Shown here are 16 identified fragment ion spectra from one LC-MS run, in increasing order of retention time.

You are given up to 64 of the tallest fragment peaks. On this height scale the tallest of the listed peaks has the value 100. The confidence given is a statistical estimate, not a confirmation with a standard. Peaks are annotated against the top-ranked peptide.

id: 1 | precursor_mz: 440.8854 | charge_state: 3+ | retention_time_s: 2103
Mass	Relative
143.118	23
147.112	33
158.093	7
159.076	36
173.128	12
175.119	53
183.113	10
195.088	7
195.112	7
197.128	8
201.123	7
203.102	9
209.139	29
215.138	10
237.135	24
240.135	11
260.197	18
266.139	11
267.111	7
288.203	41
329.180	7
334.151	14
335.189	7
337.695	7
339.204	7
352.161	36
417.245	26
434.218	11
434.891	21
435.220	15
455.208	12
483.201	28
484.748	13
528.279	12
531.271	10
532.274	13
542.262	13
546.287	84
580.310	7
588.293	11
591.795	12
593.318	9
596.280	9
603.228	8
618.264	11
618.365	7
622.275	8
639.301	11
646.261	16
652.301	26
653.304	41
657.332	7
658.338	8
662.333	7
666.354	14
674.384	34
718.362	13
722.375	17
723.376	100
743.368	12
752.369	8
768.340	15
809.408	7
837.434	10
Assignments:
ion	m/z
y1-NH3	158.09
y1	175.12
a2	209.14
b2	237.14
y2	288.20
y5-NH3²⁺	329.18
b3-H2O	334.15
y5²⁺	337.70
b3	352.16
y3	417.25
a4	455.21
b4	483.20
y7²⁺	484.75
y4-H2O	528.28
y8²⁺	542.26
y4	546.29
y9²⁺	591.80
b5	646.26
y5	674.38
Proposed sequence: HVDMYKEELR selected as M+1
Conf.: confident

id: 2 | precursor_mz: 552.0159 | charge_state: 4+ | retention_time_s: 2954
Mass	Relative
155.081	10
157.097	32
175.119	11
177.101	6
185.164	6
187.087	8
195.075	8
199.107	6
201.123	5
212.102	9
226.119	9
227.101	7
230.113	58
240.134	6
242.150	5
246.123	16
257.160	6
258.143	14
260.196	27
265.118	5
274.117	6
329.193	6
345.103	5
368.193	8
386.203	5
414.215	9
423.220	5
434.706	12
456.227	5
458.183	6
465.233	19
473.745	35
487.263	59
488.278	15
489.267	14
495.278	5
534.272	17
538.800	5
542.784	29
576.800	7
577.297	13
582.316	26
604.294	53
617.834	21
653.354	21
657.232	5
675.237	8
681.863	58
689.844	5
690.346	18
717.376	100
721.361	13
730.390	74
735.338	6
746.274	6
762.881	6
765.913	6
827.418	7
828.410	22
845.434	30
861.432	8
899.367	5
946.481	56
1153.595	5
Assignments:
ion	m/z
y1	175.12
int. AAS-H2O	212.10
int. APG	226.12
int. AAS	230.11
int. AAP	240.13
y14³⁺	487.26
y8²⁺	488.28
y9²⁺	538.80
y10²⁺	582.32
y11²⁺	617.83
y12²⁺	653.35
b8-H2O	657.23
b8	675.24
y13²⁺	681.86
y14²⁺	730.39
b9	746.27
y15²⁺	765.91
Proposed sequence: DGMGGDAAAPGAASTPAELPHRR
Conf.: fairly confident

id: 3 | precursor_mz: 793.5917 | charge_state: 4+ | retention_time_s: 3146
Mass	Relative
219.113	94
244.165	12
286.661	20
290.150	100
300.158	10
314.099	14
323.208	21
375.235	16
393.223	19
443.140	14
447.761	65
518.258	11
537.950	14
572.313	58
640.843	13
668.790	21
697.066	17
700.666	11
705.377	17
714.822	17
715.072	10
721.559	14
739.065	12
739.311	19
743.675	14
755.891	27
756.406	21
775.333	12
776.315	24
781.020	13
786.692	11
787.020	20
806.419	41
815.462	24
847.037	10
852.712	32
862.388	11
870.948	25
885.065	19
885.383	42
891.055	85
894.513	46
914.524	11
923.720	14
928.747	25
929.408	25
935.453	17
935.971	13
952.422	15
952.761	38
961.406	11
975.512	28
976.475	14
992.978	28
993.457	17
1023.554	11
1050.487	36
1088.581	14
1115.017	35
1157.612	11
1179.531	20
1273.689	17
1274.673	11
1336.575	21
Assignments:
ion	m/z
b2	219.11
y5²⁺	286.66
b3	290.15
int. PPK	323.21
y8²⁺	447.76
b5	518.26
y14³⁺	537.95
y5	572.31
y11²⁺	640.84
y18³⁺	700.67
y12²⁺	705.38
y25⁴⁺	739.07
y25⁴⁺ isotope	739.31
y19³⁺	743.68
y13²⁺	755.89
y20³⁺	786.69
y20³⁺ isotope	787.02
y14²⁺	806.42
y15²⁺	870.95
y22³⁺	885.38
y8	894.51
y23³⁺	923.72
y16²⁺	935.45
b25³⁺	961.41
y17²⁺	992.98
y9	1023.55
y18²⁺	1050.49
y19²⁺	1115.02
y20²⁺	1179.53
Proposed sequence: FAALDS(ph)EEEDDEETTEEKEPPKPGKDR
Conf.: fairly confident

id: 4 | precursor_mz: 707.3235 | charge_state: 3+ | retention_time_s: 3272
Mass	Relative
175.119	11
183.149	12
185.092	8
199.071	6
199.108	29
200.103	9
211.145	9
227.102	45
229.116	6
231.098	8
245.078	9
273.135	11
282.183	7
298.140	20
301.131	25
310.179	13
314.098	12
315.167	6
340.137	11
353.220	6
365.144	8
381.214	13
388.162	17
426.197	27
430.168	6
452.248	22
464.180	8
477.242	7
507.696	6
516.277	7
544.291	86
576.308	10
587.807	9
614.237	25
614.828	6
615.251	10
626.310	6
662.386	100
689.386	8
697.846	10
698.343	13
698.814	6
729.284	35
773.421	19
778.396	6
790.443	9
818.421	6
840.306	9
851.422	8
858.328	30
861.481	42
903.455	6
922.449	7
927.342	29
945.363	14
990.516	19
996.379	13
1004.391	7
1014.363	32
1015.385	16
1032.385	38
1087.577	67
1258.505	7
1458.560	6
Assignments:
ion	m/z
int. PI-CO	183.15
int. SP	185.09
int. PE-CO	199.11
int. AQ	200.10
int. PI	211.15
int. PE	227.10
int. ED	245.08
a2	273.14
int. PIA	282.18
int. PEA	298.14
b2	301.13
y2	310.18
int. PIAA	353.22
b6²⁺	365.14
y3	381.21
b3	388.16
int. PEAQ	426.20
y4	452.25
b8-H2O²⁺	464.18
b9-H2O²⁺	507.70
y10²⁺	544.29
y11²⁺	587.81
y6	662.39
b6	729.28
y7-NH3	773.42
y7	790.44
b7-H2O	840.31
b7	858.33
y8	861.48
b8-H2O	927.34
b8	945.36
y9	990.52
a9	1004.39
b9-H2O	1014.36
b9	1032.39
y10	1087.58
b11	1258.51
Proposed sequence: HYSPEDESSPEAQPIAAYK selected as M+1
Conf.: confident

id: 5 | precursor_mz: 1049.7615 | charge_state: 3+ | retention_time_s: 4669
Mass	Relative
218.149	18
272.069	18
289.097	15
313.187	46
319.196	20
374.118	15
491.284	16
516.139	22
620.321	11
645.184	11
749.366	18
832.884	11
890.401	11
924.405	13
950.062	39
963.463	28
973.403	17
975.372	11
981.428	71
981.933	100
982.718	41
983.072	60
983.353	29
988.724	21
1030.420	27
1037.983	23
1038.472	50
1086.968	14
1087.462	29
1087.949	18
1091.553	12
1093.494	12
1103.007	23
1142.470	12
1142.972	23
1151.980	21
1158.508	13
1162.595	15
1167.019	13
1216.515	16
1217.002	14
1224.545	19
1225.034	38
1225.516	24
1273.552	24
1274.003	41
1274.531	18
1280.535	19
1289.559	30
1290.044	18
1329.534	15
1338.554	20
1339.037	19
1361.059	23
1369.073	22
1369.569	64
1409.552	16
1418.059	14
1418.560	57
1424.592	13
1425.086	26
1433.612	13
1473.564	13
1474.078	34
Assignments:
ion	m/z
y2	218.15
b3	313.19
y3	319.20
int. EDE	374.12
y5	491.28
y6	620.32
y7	749.37
y17-H3PO4²⁺	924.41
y9	963.46
y17²⁺	973.40
b8	975.37
y18-H3PO4²⁺	981.43
y18-H3PO4²⁺ isotope	981.93
y18²⁺	1030.42
y19-H3PO4²⁺	1037.98
y19²⁺	1086.97
y19²⁺ isotope	1087.46
y10	1091.55
y20-H2O²⁺	1142.47
y20-NH3²⁺	1142.97
y11	1162.60
y21-H3PO4²⁺	1167.02
y22-H3PO4²⁺	1224.55
y23-NH3²⁺	1329.53
y24-H3PO4²⁺	1369.07
y24-H3PO4²⁺ isotope	1369.57
y24-NH3²⁺	1409.55
y24²⁺	1418.06
y25-NH3²⁺	1473.56
y25-NH3²⁺ isotope	1474.08
Proposed sequence: AIQC(cam)EDEEINS(ph)DDEQEAKDVEETATAK
Conf.: fairly confident

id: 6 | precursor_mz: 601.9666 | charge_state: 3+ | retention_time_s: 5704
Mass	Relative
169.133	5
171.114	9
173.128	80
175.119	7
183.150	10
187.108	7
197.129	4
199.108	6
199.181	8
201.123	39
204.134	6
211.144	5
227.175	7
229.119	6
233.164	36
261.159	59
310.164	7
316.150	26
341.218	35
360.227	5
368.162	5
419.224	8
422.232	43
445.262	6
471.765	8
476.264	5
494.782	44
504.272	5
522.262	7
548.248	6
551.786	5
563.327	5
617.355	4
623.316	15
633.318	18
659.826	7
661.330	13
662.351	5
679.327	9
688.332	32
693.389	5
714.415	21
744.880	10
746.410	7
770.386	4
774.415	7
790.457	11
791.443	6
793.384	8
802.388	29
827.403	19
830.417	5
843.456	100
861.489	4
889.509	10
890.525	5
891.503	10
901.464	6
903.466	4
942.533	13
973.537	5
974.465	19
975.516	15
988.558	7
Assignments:
ion	m/z
a2	173.13
y2-NH3	187.11
b2	201.12
y2	204.13
b3	316.15
y5	419.22
y11²⁺	551.79
y7	623.32
y13²⁺	659.83
y14-H2O²⁺	679.33
y14²⁺	688.33
y15²⁺	744.88
y8	770.39
y16-H2O²⁺	793.38
y16²⁺	802.39
y9	827.40
b8	830.42
y10	974.47
Proposed sequence: SLDLGTDKFGFGFGGTGK
Conf.: confident

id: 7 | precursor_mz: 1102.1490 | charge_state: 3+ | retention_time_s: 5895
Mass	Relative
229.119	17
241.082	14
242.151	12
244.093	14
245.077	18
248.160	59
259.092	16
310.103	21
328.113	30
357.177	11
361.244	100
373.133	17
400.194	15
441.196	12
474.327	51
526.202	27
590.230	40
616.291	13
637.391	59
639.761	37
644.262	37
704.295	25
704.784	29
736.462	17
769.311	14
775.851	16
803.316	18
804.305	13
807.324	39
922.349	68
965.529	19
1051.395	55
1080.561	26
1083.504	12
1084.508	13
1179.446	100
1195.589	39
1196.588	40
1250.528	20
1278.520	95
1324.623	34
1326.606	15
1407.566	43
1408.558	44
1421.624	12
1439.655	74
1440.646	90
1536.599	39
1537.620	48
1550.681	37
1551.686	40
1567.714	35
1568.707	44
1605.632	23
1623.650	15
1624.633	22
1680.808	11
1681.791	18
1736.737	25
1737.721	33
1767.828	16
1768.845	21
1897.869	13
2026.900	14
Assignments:
ion	m/z
int. VE	229.12
int. EE-H2O	241.08
int. LQ	242.15
int. QD	244.09
int. DE	245.08
y2	248.16
int. EE	259.09
int. EQV	357.18
y3	361.24
int. QDE	373.13
b3	400.19
y4	474.33
b8²⁺	526.20
b9²⁺	590.23
y5	637.39
b10²⁺	639.76
b5	644.26
b11²⁺	704.30
y6	736.46
y13-NH3²⁺	775.85
b13-H2O²⁺	803.32
b6	807.32
b7	922.35
y8	965.53
b8	1051.40
y9	1080.56
b9	1179.45
y10	1195.59
y10 isotope	1196.59
a10	1250.53
b10	1278.52
y11	1324.62
b11	1407.57
b11 isotope	1408.56
y12-H2O	1421.62
y12	1439.66
y12 isotope	1440.65
b12	1536.60
y13-NH3	1550.68
y13-NH3 isotope	1551.69
y13	1567.71
y13 isotope	1568.71
b13-H2O	1605.63
b13	1623.65
y14	1680.81
b14	1736.74
y15	1767.83
y15 isotope	1768.85
Proposed sequence: RQDEDYDEQVEESLQDEDDNDVYILTK selected as M+1
Conf.: fairly confident

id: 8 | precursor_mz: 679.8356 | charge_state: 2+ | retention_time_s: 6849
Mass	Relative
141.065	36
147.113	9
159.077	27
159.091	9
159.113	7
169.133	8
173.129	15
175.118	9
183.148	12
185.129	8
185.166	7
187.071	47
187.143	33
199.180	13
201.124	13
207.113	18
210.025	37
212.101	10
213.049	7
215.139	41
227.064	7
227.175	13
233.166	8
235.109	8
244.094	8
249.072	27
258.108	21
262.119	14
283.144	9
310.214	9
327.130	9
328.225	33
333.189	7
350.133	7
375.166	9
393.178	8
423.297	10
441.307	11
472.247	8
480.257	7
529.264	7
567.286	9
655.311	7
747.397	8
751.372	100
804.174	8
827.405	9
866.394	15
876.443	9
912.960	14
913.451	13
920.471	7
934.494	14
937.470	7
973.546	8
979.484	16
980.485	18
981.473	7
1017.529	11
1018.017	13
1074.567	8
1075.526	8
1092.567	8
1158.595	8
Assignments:
ion	m/z
y1	175.12
y3	333.19
int. SFTG	393.18
y4	480.26
y5	567.29
y7	751.37
y8	866.39
y9	979.48
y9 isotope	980.49
y10-H2O	1074.57
y10	1092.57
Proposed sequence: EHLLDPSSFTGR
Conf.: confident

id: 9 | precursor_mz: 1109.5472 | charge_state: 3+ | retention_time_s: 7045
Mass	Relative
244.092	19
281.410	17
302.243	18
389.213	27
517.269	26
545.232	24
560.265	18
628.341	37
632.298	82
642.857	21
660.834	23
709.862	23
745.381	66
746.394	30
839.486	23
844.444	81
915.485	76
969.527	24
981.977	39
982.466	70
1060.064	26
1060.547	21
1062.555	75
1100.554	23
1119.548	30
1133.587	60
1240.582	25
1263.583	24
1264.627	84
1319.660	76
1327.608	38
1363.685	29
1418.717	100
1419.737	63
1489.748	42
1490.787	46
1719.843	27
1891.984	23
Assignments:
ion	m/z
int. EN	244.09
y3	389.21
y4	517.27
b10²⁺	560.27
y5	632.30
b13²⁺	709.86
y6	745.38
y7	844.44
y8	915.49
b18²⁺	981.98
y9	1062.56
b10	1119.55
y10	1133.59
y11	1264.63
b12	1319.66
y12	1363.69
b13	1418.72
b14	1489.75
b16	1719.84
Proposed sequence: TVVFTQGRDDTVVATENEVMAFAVLDQNQK selected as M+1
Conf.: fairly confident

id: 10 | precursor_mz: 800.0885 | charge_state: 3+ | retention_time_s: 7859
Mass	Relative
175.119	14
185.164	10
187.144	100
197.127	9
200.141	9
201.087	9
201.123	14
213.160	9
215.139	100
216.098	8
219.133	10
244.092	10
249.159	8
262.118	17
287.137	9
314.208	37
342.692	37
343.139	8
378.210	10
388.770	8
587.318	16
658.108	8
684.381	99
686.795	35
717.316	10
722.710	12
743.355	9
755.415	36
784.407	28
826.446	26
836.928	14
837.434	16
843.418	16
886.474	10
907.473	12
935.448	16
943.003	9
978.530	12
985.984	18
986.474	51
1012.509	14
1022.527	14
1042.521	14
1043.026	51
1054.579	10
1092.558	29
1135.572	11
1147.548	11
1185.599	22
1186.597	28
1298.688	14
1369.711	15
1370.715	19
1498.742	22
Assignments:
ion	m/z
a2	187.14
b2-H2O	197.13
b2	215.14
int. TGQ	287.14
b3	314.21
y15²⁺	935.45
y16²⁺	985.98
y8	1022.53
y17²⁺	1042.52
y17²⁺ isotope	1043.03
y9	1185.60
y9 isotope	1186.60
y10	1298.69
y11	1369.71
y11 isotope	1370.72
y12	1498.74
Proposed sequence: TLVLTGQWEALYDEISQFRK selected as M+1
Conf.: fairly confident

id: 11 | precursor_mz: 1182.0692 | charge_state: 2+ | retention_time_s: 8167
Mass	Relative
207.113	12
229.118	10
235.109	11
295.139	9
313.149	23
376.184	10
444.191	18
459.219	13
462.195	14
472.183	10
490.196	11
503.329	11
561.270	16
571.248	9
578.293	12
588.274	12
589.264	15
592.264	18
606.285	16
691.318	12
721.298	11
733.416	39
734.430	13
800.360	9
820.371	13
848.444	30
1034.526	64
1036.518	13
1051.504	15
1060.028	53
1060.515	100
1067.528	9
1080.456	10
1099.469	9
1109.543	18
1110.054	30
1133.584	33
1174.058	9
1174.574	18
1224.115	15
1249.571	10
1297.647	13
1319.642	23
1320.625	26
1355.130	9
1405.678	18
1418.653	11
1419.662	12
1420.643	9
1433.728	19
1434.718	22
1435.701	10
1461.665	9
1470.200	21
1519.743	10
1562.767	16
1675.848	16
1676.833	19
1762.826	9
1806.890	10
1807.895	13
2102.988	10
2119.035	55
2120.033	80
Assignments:
ion	m/z
b2	229.12
y4	503.33
y6	733.42
y7	848.44
y8	1034.53
y9	1133.58
y11	1433.73
y12	1562.77
y13	1675.85
Proposed sequence: EVPSQM(ox)LENWVWDTESLRK
Conf.: fairly confident

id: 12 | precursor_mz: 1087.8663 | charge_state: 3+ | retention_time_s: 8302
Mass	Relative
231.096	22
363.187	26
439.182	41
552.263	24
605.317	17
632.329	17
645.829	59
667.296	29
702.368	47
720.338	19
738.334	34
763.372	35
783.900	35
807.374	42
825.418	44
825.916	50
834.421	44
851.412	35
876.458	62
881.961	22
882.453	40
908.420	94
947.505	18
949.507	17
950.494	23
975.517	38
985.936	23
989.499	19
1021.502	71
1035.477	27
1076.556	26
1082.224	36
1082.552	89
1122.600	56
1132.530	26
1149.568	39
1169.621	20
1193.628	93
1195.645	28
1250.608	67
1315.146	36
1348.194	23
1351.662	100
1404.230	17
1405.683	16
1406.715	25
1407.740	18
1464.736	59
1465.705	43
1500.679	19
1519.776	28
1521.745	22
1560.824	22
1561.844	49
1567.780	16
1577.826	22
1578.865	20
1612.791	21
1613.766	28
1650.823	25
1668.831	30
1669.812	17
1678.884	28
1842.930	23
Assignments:
ion	m/z
y7	763.37
y15²⁺	825.42
y15²⁺ isotope	825.92
y8	876.46
y16²⁺	881.96
y9	975.52
y10	1122.60
y11	1193.63
y23-H2O²⁺	1250.61
y14	1521.75
Proposed sequence: WLEDSLDHTDSSLLQDNVAFVLCLDTVGR
Conf.: fairly confident

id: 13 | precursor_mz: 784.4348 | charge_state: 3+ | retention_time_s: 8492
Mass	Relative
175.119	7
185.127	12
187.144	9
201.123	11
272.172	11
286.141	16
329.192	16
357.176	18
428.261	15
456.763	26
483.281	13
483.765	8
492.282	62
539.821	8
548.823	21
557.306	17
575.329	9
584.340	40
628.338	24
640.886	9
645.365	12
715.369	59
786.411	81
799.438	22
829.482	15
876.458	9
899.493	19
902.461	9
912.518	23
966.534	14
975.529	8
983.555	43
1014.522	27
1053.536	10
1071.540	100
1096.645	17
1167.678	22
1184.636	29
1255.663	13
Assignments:
ion	m/z
y1	175.12
int. IA	185.13
y2	272.17
int. IGD	286.14
y3	329.19
int. AIGD	357.18
y4	428.26
y5	557.31
y6	628.34
int. PSYLIA	645.37
y7	715.37
y8	786.41
b7	799.44
y9	899.49
b8	912.52
b9-NH3	966.53
b9	983.56
y10	1014.52
y11-H2O	1053.54
y11	1071.54
b10	1096.65
b11	1167.68
y12	1184.64
y13	1255.66
Proposed sequence: QPIPSYLIALAIGDLASAEVGPR
Conf.: confident

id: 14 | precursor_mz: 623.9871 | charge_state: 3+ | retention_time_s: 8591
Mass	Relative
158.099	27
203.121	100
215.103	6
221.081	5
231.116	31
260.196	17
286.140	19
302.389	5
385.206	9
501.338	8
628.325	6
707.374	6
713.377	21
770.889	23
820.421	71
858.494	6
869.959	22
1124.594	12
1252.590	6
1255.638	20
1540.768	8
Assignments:
ion	m/z
a2	203.12
int. VD	215.10
b2	231.12
y2	260.20
int. VDA	286.14
int. VVDA	385.21
y4	501.34
y10²⁺	628.33
y12²⁺	713.38
y13²⁺	770.89
y14²⁺	820.42
y15²⁺	869.96
y9	1124.59
y10	1255.64
y13	1540.77
Proposed sequence: MVVDAVMMLDELLQLK with a sodium ion in place of a proton (+21.982 Da); the site is not settled
Conf.: fairly confident

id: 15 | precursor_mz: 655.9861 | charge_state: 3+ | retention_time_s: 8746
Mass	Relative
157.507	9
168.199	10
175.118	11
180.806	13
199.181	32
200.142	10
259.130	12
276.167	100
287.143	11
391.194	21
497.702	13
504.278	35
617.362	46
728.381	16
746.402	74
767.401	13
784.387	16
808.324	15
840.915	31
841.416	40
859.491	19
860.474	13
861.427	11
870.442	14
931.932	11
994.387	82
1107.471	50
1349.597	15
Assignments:
ion	m/z
y1	175.12
y2	276.17
y3	391.19
y4	504.28
y5	617.36
y6	746.40
b7	808.32
y14²⁺	840.92
y14²⁺ isotope	841.42
y7	859.49
b9	994.39
b10	1107.47
b12	1349.60
Proposed sequence: DGLNEAWADLLELIDTR with a sodium ion in place of a proton (+21.982 Da) (unlocalised)
Conf.: fairly confident

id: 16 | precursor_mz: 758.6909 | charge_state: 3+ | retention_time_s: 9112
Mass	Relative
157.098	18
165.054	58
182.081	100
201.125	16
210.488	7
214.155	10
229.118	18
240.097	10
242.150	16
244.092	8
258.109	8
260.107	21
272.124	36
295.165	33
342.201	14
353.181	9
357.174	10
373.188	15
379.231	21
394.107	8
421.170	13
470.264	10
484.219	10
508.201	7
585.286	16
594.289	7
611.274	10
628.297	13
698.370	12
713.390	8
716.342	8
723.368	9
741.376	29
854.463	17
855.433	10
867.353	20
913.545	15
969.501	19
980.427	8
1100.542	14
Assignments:
ion	m/z
b2	157.10
y1	182.08
int. DL-CO	201.13
int. QL-CO	214.16
int. DL	229.12
int. EQ-H2O	240.10
int. QL	242.15
int. DQ	244.09
int. EQ	258.11
int. MQ	260.11
b3	272.12
y2	295.17
int. LLD	342.20
int. QLM	373.19
int. YEQ	421.17
int. LDQL	470.26
int. SYEQ	508.20
b6-NH3	611.27
b6	628.30
b7-H2O	723.37
b7	741.38
b8	854.46
b9	969.50
b10	1100.54
Proposed sequence: GVDLDQLLDMSYEQLMQLY
Conf.: confident

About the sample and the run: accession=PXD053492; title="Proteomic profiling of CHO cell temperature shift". Species: Cricetulus griseus. Conditions of this sample: strain: CHO-K1 (monoclonal antibody producing); material: cells; medium: SFM-II; treatment: 37 °C (no shift). Proteolysis: trypsin. Fragmentation by HCD; spectra measured on Orbitrap Eclipse.